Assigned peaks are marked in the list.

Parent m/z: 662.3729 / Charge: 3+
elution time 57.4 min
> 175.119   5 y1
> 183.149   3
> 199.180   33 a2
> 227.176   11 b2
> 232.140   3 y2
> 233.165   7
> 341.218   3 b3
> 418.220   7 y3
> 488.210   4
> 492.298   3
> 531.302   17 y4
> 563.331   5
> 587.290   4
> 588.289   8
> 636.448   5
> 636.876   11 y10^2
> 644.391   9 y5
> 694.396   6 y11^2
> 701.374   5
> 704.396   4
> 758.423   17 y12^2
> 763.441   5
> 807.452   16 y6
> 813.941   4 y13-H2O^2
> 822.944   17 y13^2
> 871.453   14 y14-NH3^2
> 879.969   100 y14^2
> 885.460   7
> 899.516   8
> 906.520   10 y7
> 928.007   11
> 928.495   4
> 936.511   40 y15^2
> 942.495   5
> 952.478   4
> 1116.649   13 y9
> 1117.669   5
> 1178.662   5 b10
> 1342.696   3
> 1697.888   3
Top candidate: ILNEQDRPIVYLLWGR
Confidence: 99%
Formula: C92H145N25O24 | Calculated monoisotopic mass: 1984.0894 Da | Matched intensity: 77% | Bonds covered: 14 of 15 | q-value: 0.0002 | Protein match: Uracil-DNA glycosylase (ung, B0MIJ6) | Organism: Anaerostipes caccae

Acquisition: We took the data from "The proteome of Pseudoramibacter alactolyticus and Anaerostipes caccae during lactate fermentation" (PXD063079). Species listed for the study: Anaerostipes caccae and Pseudoramibacter alactolyticus. Sample details: material: cells; time: mid-exponential phase. Digestion: trypsin. Peptides were fragmented with HCD and the spectra were recorded on Q Exactive.